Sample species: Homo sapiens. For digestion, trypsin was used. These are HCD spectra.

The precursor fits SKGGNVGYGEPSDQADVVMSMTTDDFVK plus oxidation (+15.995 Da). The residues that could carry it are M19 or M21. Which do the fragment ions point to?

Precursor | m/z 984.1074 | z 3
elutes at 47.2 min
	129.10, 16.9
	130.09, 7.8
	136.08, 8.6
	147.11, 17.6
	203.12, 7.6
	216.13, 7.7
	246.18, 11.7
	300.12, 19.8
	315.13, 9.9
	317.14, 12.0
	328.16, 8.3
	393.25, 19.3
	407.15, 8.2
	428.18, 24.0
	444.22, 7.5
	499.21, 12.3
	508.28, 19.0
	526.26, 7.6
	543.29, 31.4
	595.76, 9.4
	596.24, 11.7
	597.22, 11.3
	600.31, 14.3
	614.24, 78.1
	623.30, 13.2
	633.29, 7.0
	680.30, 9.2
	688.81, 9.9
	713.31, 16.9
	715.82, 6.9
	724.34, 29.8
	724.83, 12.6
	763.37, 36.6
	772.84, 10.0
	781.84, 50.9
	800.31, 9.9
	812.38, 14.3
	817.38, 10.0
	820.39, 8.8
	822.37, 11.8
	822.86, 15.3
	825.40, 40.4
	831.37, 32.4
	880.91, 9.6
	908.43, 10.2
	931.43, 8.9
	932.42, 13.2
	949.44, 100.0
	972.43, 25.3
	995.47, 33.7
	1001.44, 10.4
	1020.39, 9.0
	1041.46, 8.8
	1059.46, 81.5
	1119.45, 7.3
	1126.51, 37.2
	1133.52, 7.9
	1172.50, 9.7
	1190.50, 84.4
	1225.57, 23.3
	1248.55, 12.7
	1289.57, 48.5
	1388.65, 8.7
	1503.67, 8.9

Localized to M21: SKGGNVGYGEPSDQADVVMSM(ox)TTDDFVK. Agreement with y8 at 972.43 and y9 at 1059.46 is found for M21 but not for M19.

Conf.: 99%
Labelled peaks:
- 949.44: b10
- 1190.50: y10
- 1059.46: y9
- 614.24: internal PSDQAD
- 781.84: b16^2+
- 1289.57: y11
- 825.40: y7
- 1126.51: y10-CH4SO
- 763.37: b8
- 995.47: y9-CH4SO
- 831.37: b17^2+
- 543.29: b6
- 724.34: y6
- 972.43: y8
- 428.18: internal PSDQ
- 1225.57: y11-CH4SO
- 300.12: internal PSD
- 393.25: y3
- 508.28: y4
- 147.11: y1
- 129.10: y1-H2O
- 822.86: b17-NH3^2+
- 600.31: b7
- 623.30: y5
- 1248.55: b13
- 499.21: internal PSDQA
- 822.37: b17-H2O^2+
- 246.18: y2
- 1001.44: y18^2+
- 908.43: y8-CH4SO
- 772.84: b16-H2O^2+
- 315.13: internal DQA
- 688.81: b14^2+
- 1172.50: y10-H2O
- 880.91: b18^2+
- 595.76: y10^2+
- 680.30: b14-NH3^2+
- 931.43: b10-H2O
- 1503.67: y13
- 1041.46: y9-H2O
- 820.39: b9
- 1388.65: y12
- 136.08: immonium Y
- 328.16: internal GGNV
- 407.15: internal GYGE
- 1133.52: b12
- 130.09: y1-NH3
- 216.13: b2
- 526.26: b6-NH3
- 444.22: b5
- 715.82: b15-NH3^2+